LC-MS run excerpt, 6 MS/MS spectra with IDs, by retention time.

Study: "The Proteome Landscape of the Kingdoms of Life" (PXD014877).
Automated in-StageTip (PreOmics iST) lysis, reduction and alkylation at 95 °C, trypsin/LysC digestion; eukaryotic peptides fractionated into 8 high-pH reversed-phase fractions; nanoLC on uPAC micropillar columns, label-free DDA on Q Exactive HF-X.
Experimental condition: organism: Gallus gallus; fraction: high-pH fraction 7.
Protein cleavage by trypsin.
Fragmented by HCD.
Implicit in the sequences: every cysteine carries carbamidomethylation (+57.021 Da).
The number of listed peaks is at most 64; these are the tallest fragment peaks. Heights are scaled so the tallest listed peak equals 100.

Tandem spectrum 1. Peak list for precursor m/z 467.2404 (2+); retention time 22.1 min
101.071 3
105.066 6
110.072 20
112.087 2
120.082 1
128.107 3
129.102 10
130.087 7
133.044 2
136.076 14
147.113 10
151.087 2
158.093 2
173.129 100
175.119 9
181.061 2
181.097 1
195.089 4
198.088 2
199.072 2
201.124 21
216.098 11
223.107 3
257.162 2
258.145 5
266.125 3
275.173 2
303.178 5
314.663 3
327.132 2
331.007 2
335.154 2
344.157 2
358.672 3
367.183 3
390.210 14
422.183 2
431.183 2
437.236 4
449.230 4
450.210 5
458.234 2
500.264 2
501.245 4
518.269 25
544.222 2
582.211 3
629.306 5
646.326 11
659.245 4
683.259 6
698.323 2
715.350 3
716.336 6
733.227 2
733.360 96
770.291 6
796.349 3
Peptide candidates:
1) SISQQSGAR, probability 0.95
Formula: C36H64N14O15; Calculated mass: 932.4676 Da; Cleavages seen: 6 of 8; Observed mass: 932.466 Da
Explained peaks: {"175.119": "y(1)", "303.178": "y(3)", "390.210": "y(4)", "518.269": "y(5)", "646.326": "y(6)", "733.360": "y(7)", "367.183": "y(7)^2", "201.124": "b(2)", "158.093": "y(1)-NH3", "501.245": "y(5)-NH3", "629.306": "y(6)-NH3", "314.663": "y(6)-H2O^2", "715.350": "y(7)-H2O", "716.336": "y(7)-NH3", "358.672": "y(7)-NH3^2", "173.129": "a(2)", "458.234": "parent-H2O^2", "198.088": "int(SQ-H2O)", "216.098": "int(SQ)", "344.157": "int(SQQ)", "101.071": "immonium Q", "112.087": "immonium R-NH3"}

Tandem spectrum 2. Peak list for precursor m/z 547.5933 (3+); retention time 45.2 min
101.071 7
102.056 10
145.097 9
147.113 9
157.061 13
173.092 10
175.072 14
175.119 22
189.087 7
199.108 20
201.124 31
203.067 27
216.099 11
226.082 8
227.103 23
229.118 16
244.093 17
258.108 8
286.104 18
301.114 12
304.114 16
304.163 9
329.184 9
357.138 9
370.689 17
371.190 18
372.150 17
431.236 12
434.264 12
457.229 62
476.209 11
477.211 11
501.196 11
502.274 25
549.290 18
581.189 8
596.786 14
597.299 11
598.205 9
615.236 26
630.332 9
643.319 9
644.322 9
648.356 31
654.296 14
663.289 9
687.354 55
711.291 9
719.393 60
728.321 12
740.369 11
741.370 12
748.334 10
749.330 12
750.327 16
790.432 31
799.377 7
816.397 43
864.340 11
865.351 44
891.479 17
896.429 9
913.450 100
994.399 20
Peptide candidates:
1) NEGAENIPEGQAQQR, probability 0.99
Formula: C65H105N23O27; Calculated mass: 1639.7550 Da; Cleavages seen: 12 of 14; Species: Gallus gallus; Observed mass: 1639.758 Da
Explained peaks: {"175.119": "y(1)", "431.236": "y(3)", "502.274": "y(4)", "630.332": "y(5)", "687.354": "y(6)", "816.397": "y(7)", "913.450": "y(8)", "457.229": "y(8)^2", "244.093": "b(2)", "301.114": "b(3)", "372.150": "b(4)", "501.196": "b(5)", "615.236": "b(6)", "728.321": "b(7)", "799.377": "y(7)-NH3", "896.429": "y(8)-NH3", "226.082": "b(2)-H2O", "598.205": "b(6)-NH3", "711.291": "b(7)-NH3", "216.099": "a(2)", "199.108": "int(PE-CO)", "227.103": "int(PE)", "258.108": "int(EGA)", "101.071": "immonium Q", "102.056": "immonium E"}
Looks chimeric with: SDTAAVDSSIK, charge 2, m/z 547.27; its peaks: y(1) 147.113, b(2) 203.067, b(3) 304.114, y(4) 434.264, y(5) 549.290, y(6) 648.356, y(7) 719.393, y(8) 790.432, y(9) 891.479

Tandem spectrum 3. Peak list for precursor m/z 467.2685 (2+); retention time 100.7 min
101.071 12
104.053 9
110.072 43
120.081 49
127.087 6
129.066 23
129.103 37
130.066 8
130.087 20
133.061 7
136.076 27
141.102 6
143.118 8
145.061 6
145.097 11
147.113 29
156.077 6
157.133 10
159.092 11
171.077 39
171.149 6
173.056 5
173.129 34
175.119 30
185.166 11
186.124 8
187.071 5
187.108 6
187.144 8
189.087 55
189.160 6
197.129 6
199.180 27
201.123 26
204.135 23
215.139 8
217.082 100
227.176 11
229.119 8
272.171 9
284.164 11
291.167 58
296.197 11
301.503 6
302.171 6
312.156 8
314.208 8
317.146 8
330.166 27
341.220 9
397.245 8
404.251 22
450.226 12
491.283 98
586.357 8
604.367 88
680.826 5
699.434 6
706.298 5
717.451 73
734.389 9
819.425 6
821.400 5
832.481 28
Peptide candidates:
1) TDLLSLSGK, probability 0.99
Formula: C40H72N10O15; Calculated mass: 932.5179 Da; Cleavages seen: 8 of 8; Observed mass: 932.522 Da
Explained peaks: {"147.113": "y(1)", "204.135": "y(2)", "291.167": "y(3)", "404.251": "y(4)", "491.283": "y(5)", "604.367": "y(6)", "717.451": "y(7)", "832.481": "y(8)", "217.082": "b(2)", "330.166": "b(3)", "129.103": "y(1)-H2O", "130.087": "y(1)-NH3", "186.124": "y(2)-H2O", "187.108": "y(2)-NH3", "586.357": "y(6)-H2O", "699.434": "y(7)-H2O", "312.156": "b(3)-H2O", "189.087": "a(2)", "302.171": "a(3)", "145.061": "int(SG)", "173.129": "int(LS-CO)", "199.180": "int(LL-CO)", "201.123": "int(LS)", "227.176": "int(LL)", "229.119": "int(DL)", "296.197": "int(LLS-H2O)", "314.208": "int(LLS)"}

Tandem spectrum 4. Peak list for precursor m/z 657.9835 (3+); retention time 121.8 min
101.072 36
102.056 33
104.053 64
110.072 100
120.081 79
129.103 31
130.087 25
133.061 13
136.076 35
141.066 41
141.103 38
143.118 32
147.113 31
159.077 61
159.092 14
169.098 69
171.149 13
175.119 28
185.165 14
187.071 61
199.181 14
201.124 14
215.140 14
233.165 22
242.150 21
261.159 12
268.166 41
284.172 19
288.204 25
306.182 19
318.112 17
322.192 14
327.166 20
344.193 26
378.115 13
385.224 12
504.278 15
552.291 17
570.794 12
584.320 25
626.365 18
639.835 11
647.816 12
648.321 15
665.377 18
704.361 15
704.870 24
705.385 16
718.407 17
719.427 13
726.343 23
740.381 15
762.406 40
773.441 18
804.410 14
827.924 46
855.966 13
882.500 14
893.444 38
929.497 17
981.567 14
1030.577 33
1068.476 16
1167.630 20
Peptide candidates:
1) GEMMDLQHGSLFLQTHK, probability 0.99
Formula: C85H134N24O26S2; Calculated mass: 1970.9343 Da; Cleavages seen: 10 of 16; Species: Gallus gallus; Observed mass: 1970.929 Da
Explained peaks: {"147.113": "y(1)", "284.172": "y(2)", "385.224": "y(3)", "626.365": "y(5)", "773.441": "y(6)", "1030.577": "y(9)", "1167.630": "y(10)", "584.320": "y(10)^2", "762.406": "y(13)^2", "827.924": "y(14)^2", "893.444": "y(15)^2", "187.071": "b(2)", "318.112": "b(3)", "129.103": "y(1)-H2O", "130.087": "y(1)-NH3", "639.835": "y(11)-NH3^2", "159.077": "a(2)", "201.124": "int(SL)", "233.165": "int(LF-CO)", "242.150": "int(LQ)", "261.159": "int(LF)", "378.115": "int(MMD)", "101.072": "immonium Q", "102.056": "immonium E", "104.053": "immonium M", "110.072": "immonium H", "120.081": "immonium F"}

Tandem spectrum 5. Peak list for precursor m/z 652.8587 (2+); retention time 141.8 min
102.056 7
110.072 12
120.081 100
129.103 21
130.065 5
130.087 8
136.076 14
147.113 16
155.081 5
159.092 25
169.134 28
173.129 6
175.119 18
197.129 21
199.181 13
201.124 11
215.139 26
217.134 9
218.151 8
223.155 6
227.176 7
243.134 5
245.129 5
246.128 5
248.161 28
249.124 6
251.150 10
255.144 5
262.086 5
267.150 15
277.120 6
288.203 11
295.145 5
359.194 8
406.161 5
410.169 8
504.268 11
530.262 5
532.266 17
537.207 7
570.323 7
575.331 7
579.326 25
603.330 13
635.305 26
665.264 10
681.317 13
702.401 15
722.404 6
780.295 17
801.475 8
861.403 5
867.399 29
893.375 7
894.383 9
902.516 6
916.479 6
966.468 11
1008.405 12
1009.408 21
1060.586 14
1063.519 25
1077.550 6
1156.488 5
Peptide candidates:
1) FPGTTVEEILAK, probability 0.98
Formula: C60H97N13O19; Calculated mass: 1303.7024 Da; Cleavages seen: 8 of 11; Species: Gallus gallus; Observed mass: 1303.703 Da
Explained peaks: {"147.113": "y(1)", "218.151": "y(2)", "702.401": "y(6)", "801.475": "y(7)", "902.516": "y(8)", "1060.586": "y(10)", "579.326": "y(11)^2", "245.129": "b(2)", "861.403": "b(8)", "129.103": "y(1)-H2O", "130.087": "y(1)-NH3", "201.124": "y(2)-NH3", "570.323": "y(11)-H2O^2", "217.134": "a(2)", "359.194": "int(GTTV)", "102.056": "immonium E", "120.081": "immonium F"}

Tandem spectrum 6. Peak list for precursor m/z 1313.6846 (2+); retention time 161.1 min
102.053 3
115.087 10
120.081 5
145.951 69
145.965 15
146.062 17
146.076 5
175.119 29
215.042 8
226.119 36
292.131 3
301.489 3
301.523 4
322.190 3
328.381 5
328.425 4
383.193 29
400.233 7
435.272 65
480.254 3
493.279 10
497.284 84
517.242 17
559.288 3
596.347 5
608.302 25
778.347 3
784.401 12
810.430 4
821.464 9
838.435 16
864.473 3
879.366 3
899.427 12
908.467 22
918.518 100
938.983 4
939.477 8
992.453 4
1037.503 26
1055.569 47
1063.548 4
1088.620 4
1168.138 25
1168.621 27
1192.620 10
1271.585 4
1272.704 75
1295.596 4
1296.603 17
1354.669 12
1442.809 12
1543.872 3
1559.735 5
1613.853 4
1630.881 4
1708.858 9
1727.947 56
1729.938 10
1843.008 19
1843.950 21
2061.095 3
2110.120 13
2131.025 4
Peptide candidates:
1) SGFPQPGIDPSTGLPSGLPPGAVPPGAR, probability 0.99
Formula: C118H184N32O36; Calculated mass: 2625.3551 Da; Cleavages seen: 15 of 27; Species: Gallus gallus; Observed mass: 2625.355 Da
Explained peaks: {"175.119": "y(1)", "400.233": "y(4)", "497.284": "y(5)", "596.347": "y(6)", "821.464": "y(9)", "918.518": "y(10)", "1088.620": "y(12)", "1272.704": "y(14)", "1442.809": "y(16)", "1543.872": "y(17)", "1630.881": "y(18)", "1727.947": "y(19)", "864.473": "y(19)^2", "2110.120": "y(23)", "1055.569": "y(23)^2", "1168.138": "y(25)^2", "292.131": "b(3)", "517.242": "b(5)", "784.401": "b(8)", "899.427": "b(9)", "1354.669": "b(14)", "1708.858": "b(18)", "480.254": "y(5)-NH3", "1613.853": "y(18)-NH3", "226.119": "int(PQ)", "383.193": "int(PGID)", "493.279": "int(PQPGI)", "608.302": "int(PQPGID)", "120.081": "immonium F"}